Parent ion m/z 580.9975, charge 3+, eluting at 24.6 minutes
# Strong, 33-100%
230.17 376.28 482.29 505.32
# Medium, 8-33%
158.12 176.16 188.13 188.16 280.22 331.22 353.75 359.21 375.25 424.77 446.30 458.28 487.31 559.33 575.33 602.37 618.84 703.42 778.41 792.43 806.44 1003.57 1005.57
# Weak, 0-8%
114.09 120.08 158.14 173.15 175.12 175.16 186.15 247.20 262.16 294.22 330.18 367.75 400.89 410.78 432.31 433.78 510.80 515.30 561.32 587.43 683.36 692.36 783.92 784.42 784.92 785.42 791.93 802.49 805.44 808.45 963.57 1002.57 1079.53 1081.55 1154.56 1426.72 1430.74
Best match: no peptide assigned

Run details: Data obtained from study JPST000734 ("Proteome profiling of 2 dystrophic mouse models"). Sample: Mus musculus. Conditions of this sample: strain: C57BL/6 background; material: tibialis anterior muscle; health: mixed: healthy and Duchenne muscular dystrophy models; time: 16 weeks of age; multiplexed genotypes: wild type, mdx, mdx52 (3 mice each); fraction: IEF fraction 60. Peptides were produced with trypsin as the protease. How were the spectra acquired? On Q Exactive, using HCD.